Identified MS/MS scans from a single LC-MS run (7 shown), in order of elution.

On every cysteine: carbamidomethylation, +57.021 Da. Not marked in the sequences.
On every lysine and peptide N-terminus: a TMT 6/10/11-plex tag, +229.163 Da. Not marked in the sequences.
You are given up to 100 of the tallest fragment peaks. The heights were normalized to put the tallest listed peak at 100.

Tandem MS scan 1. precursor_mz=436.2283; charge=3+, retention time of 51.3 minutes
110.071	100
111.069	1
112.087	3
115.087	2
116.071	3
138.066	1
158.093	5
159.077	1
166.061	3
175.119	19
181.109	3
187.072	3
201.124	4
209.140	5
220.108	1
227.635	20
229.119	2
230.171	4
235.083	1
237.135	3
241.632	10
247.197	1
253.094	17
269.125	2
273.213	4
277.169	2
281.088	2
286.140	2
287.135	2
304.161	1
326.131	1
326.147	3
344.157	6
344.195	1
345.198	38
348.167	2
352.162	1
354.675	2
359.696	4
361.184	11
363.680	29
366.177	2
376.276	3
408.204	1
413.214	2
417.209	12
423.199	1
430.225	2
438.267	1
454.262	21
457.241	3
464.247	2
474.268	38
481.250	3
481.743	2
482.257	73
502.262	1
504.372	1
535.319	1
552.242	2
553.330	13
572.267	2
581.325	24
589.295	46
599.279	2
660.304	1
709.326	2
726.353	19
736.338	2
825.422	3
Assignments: 175.119 (y1), 304.161 (y2), 361.184 (y3), 474.268 (y4), 589.295 (y5), 726.353 (y6), 363.680 (y6^2+), 825.422 (y7), 413.214 (y7^2+), 481.743 (y8^2+), 345.198 (b1), 482.257 (b2), 241.632 (b2^2+), 581.325 (b3), 359.696 (b4^2+), 417.209 (b5^2+), 502.262 (b7^2+), 158.093 (y1-NH3), 287.135 (y2-NH3), 344.157 (y3-NH3), 457.241 (y4-NH3), 572.267 (y5-NH3), 709.326 (y6-NH3), 354.675 (y6-H2O^2+), 464.247 (b2-H2O), 408.204 (b5-H2O^2+), 454.262 (a2), 553.330 (a3), 430.225 (p-H2O^3+), 159.077 (int GE-CO), 187.072 (int GE), 201.124 (int DL-CO), 209.140 (int HV-CO), 229.119 (int DL), 237.135 (int HV), 253.094 (int HD), 286.140 (int DLG), 352.162 (int VHD), 366.177 (int HDL), 423.199 (int HDLG), 110.071 (H immonium), 112.087 (R-NH3 immonium), 230.171 (whole tag)
Interpretation: DHVHDLGER (99%)
Bonds covered: 8 of 8
Protein match: DNA protection during starvation protein (dps, Q55024)
Species: Synechococcus elongatus

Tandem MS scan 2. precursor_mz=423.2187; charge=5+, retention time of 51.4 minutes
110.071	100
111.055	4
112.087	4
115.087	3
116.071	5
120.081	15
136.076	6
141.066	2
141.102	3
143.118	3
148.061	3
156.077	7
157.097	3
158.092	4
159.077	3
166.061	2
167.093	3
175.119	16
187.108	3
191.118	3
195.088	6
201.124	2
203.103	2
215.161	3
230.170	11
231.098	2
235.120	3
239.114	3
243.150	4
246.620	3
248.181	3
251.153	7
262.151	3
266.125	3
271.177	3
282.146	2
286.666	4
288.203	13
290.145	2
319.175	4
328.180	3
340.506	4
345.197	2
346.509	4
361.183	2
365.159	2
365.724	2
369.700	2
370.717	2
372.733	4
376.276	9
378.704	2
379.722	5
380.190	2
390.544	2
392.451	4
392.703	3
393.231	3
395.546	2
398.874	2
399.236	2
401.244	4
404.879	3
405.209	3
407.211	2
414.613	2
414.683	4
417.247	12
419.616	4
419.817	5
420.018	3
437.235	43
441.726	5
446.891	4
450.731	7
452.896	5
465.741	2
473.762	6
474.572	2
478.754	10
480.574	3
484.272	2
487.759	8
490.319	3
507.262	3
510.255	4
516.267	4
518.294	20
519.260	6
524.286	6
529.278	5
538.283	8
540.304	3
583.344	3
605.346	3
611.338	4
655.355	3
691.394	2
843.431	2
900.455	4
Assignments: 175.119 (y1), 288.203 (y2), 417.247 (y3), 518.294 (y4), 655.355 (y5), 328.180 (y5^2+), 378.704 (y6^2+), 843.431 (y7), 900.455 (y8), 450.731 (y8^2+), 519.260 (y9^2+), 346.509 (y9^3+), 380.190 (y10^3+), 251.153 (b2^2+), 379.722 (b5^2+), 437.235 (b6^2+), 487.759 (b7^2+), 538.283 (b8^2+), 404.879 (b9^3+), 452.896 (b11^3+), 158.092 (y1-NH3), 271.177 (y2-NH3), 399.236 (y3-H2O), 319.175 (y5-H2O^2+), 369.700 (y6-H2O^2+), 441.726 (y8-H2O^2+), 510.255 (y9-H2O^2+), 484.272 (b2-NH3), 583.344 (b3-NH3), 370.717 (b5-H2O^2+), 478.754 (b7-H2O^2+), 529.278 (b8-H2O^2+), 419.616 (p-H2O^5+), 419.817 (p-NH3^5+), 141.066 (int AS-H2O), 159.077 (int AS), 167.093 (int HG-CO), 195.088 (int HG), 203.103 (int TT), 231.098 (int TE), 239.114 (int TH), 110.071 (H immonium), 112.087 (R-NH3 immonium), 230.170 (whole tag), 405.209 (b9^3+ M+1), 420.018 (p-NH3^5+ M+1)
Interpretation: RDVASDTTHGSTHTELR (99%)
Bonds covered: 13 of 16

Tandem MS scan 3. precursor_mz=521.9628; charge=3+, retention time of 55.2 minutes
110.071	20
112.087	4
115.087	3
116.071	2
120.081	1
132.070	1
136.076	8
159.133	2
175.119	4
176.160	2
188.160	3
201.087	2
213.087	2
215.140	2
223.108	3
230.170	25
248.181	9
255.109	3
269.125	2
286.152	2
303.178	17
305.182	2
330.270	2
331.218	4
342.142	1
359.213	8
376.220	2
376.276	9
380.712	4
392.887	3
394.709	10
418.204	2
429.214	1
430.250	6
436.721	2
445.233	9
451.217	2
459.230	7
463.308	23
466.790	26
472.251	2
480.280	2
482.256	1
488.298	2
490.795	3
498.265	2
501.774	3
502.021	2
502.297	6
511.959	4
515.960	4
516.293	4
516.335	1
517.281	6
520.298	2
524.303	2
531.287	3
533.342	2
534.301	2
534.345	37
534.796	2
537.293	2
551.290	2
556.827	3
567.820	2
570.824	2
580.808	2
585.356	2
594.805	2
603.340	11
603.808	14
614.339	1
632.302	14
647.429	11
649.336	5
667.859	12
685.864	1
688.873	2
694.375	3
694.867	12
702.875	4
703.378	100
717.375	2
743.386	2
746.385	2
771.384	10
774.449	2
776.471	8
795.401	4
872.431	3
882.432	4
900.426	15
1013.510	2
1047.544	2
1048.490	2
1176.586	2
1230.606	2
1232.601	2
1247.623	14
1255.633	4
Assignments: 376.276 (y1), 463.308 (y2), 534.345 (y3), 647.429 (y4), 776.471 (y5), 466.790 (y6^2+), 524.303 (y7^2+), 567.820 (y8^2+), 603.340 (y9^2+), 359.213 (b1), 430.250 (b2), 517.281 (b3), 632.302 (b4), 394.709 (b5^2+), 459.230 (b6^2+), 551.290 (b8^2+), 594.805 (b9^2+), 516.335 (y3-H2O), 771.384 (b5-NH3), 900.426 (b6-NH3), 1013.510 (b7-NH3), 331.218 (a1), 515.960 (p-H2O^3+), 516.293 (p-NH3^3+), 112.087 (R-NH3 immonium), 230.170 (whole tag)
Interpretation: EASDREIASK (99%)
Bonds covered: 9 of 9
Protein match: Iron transport system substrate-binding protein (Synpcc7942_1409, Q31ND0)
Species: Synechococcus elongatus

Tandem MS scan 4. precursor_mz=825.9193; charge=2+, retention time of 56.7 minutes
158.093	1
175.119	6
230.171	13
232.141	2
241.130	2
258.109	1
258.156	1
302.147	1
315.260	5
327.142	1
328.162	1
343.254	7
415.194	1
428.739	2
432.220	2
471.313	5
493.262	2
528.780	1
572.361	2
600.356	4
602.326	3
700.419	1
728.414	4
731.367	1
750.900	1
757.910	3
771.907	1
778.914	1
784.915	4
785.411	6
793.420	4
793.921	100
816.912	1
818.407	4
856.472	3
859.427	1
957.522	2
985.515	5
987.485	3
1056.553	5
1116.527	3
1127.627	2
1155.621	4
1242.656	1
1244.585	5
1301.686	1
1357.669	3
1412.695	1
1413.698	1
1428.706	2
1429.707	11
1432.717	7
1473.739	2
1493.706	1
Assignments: 175.119 (y1), 343.254 (b1), 471.313 (b2), 600.356 (b3), 728.414 (b4), 856.472 (b5), 985.515 (b6), 1056.553 (b7), 1155.621 (b8), 1242.656 (b9), 158.093 (y1-NH3), 258.156 (y2-CH4SO), 432.220 (y4-CH4SO), 602.326 (y6-CH4SO), 731.367 (y7-CH4SO), 859.427 (y8-CH4SO), 987.485 (y9-CH4SO), 1116.527 (y10-CH4SO), 1244.585 (y11-CH4SO), 315.260 (a1), 572.361 (a3), 700.419 (a4), 957.522 (a6), 1127.627 (a8), 793.921 (p-CH4SO^2+), 816.912 (p-H2O^2+), 230.171 (whole tag)
Interpretation: LQEQQEAVSSM(+15.99)R (99%)
Bonds covered: 10 of 11
Protein match: Peptide chain release factor 1 (prfA, Q31L36)
Species: Synechococcus elongatus

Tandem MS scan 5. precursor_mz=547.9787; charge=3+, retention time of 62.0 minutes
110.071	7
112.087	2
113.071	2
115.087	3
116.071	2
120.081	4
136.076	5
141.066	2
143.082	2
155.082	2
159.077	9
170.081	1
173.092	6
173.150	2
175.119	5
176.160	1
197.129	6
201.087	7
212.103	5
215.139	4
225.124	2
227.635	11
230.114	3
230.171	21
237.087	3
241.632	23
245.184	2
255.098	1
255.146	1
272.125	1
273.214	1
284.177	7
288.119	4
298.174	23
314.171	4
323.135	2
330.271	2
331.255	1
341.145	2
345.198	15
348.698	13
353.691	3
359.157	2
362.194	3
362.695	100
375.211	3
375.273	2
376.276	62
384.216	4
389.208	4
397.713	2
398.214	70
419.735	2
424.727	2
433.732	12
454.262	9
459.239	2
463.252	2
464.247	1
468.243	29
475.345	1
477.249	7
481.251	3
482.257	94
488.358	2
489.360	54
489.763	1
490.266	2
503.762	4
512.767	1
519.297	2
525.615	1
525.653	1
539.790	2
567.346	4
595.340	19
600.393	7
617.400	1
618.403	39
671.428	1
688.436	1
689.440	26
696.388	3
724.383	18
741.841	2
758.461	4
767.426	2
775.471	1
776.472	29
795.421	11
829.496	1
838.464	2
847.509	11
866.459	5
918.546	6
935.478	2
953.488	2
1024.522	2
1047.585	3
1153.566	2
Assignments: 376.276 (y1), 489.360 (y2), 245.184 (y2^2+), 618.403 (y3), 689.440 (y4), 776.472 (y5), 847.509 (y6), 918.546 (y7), 1047.585 (y8), 345.198 (b1), 482.257 (b2), 241.632 (b2^2+), 595.340 (b3), 298.174 (b3^2+), 724.383 (b4), 362.695 (b4^2+), 795.421 (b5), 398.214 (b5^2+), 866.459 (b6), 433.732 (b6^2+), 953.488 (b7), 477.249 (b7^2+), 1024.522 (b8), 512.767 (b8^2+), 1153.566 (b9), 600.393 (y3-H2O), 671.428 (y4-H2O), 758.461 (y5-H2O), 829.496 (y6-H2O), 464.247 (b2-H2O), 353.691 (b4-H2O^2+), 389.208 (b5-H2O^2+), 424.727 (b6-H2O^2+), 935.478 (b7-H2O), 468.243 (b7-H2O^2+), 503.762 (b8-H2O^2+), 454.262 (a2), 567.346 (a3), 696.388 (a4), 767.426 (a5), 838.464 (a6), 115.087 (int AA-CO), 141.066 (int AS-H2O), 143.082 (int AA), 159.077 (int AS), 173.092 (int EA-CO), 201.087 (int EA), 212.103 (int AAS-H2O), 230.114 (int AAS), 272.125 (int EAA), 288.119 (int SAE), 314.171 (int LEA), 359.157 (int EAAS), 110.071 (H immonium), 230.171 (whole tag)
Interpretation: DHLEAASAELK (99%)
Bonds covered: 10 of 10
Protein match: Transcription antitermination protein NusB (nusB, Q8GIR7)
Species: Synechococcus elongatus

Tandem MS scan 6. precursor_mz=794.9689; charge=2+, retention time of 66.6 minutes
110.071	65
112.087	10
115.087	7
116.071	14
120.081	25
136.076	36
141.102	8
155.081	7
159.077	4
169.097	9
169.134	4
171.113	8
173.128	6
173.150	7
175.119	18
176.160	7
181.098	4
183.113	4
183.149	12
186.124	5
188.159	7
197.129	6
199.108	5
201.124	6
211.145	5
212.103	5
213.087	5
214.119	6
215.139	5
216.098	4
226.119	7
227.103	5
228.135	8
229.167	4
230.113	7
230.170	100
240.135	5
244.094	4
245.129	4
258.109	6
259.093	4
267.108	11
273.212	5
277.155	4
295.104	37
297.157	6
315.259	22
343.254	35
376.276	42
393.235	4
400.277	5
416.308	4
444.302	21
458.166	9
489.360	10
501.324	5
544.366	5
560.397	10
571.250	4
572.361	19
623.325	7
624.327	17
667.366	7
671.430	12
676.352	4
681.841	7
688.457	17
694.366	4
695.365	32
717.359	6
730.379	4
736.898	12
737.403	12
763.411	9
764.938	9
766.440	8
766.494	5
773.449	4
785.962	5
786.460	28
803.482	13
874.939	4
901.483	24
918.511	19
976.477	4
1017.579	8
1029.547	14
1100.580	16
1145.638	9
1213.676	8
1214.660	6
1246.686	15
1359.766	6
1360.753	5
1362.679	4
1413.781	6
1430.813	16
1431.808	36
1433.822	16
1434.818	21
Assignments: 376.276 (y1), 489.360 (y2), 560.397 (y3), 688.457 (y4), 803.482 (y5), 918.511 (y6), 1017.579 (y7), 1145.638 (y8), 1246.686 (y9), 343.254 (b1), 444.302 (b2), 572.361 (b3), 671.430 (b4), 786.460 (b5), 901.483 (b6), 1029.547 (b7), 1100.580 (b8), 315.259 (a1), 416.308 (a2), 544.366 (a3), 785.962 (p-H2O^2+), 230.170 (whole tag)
Interpretation: LTQVDDQAIK (99%)
Bonds covered: 9 of 9

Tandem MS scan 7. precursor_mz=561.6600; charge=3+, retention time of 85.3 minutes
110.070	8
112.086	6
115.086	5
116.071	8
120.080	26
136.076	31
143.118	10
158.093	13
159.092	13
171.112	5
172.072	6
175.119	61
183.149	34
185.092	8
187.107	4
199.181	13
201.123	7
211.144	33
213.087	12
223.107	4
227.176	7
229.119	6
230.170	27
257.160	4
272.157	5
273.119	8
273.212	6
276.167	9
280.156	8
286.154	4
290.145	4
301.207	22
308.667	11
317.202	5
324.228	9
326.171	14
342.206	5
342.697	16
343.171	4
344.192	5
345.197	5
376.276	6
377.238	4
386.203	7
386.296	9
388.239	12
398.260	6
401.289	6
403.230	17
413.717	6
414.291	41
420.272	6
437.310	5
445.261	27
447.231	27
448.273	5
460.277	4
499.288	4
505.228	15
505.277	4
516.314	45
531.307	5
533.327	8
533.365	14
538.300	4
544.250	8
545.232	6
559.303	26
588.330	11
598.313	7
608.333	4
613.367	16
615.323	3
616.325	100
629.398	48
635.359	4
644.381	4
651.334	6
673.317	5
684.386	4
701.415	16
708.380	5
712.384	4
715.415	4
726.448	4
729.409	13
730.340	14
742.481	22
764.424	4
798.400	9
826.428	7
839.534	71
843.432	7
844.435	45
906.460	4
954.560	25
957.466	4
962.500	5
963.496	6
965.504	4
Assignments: 175.119 (y1), 290.145 (y2), 403.230 (y3), 516.314 (y4), 629.398 (y5), 742.481 (y6), 839.534 (y7), 420.272 (y7^2+), 954.560 (y8), 317.202 (b1), 388.239 (b2), 445.261 (b3), 559.303 (b4), 616.325 (b5), 729.409 (b6), 844.435 (b7), 158.093 (y1-NH3), 273.119 (y2-NH3), 386.203 (y3-NH3), 499.288 (y4-NH3), 598.313 (b5-H2O), 712.384 (b6-NH3), 826.428 (b7-H2O), 531.307 (a4), 588.330 (a5), 701.415 (a6), 143.118 (int GI-CO), 171.112 (int GI), 172.072 (int GN), 183.149 (int PL-CO), 185.092 (int DP-CO), 199.181 (int LI-CO), 201.123 (int ID-CO), 211.144 (int PL), 213.087 (int DP), 227.176 (int LI), 229.119 (int ID), 324.228 (int PLI), 326.171 (int IDP), 342.206 (int LID), 437.310 (int PLIL), 112.086 (R-NH3 immonium), 230.170 (whole tag)
Interpretation: SAGNGIDPLILIDR (99%)
Bonds covered: 13 of 13
Protein match: Valine--tRNA ligase (valS, Q5N3J4)
Species: Synechococcus sp.

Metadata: Sample species: Synechococcus elongatus PCC 7942 = FACHB-805. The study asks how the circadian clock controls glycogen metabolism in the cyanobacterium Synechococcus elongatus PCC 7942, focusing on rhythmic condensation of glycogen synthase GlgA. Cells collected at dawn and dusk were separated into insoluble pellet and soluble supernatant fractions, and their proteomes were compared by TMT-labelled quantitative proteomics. Sample conditions: strain: PCC 7942; time: dawn; extract: insoluble pellet fraction. The digesting enzyme was trypsin. Precursors were fragmented using HCD; instrument: Orbitrap Fusion Lumos.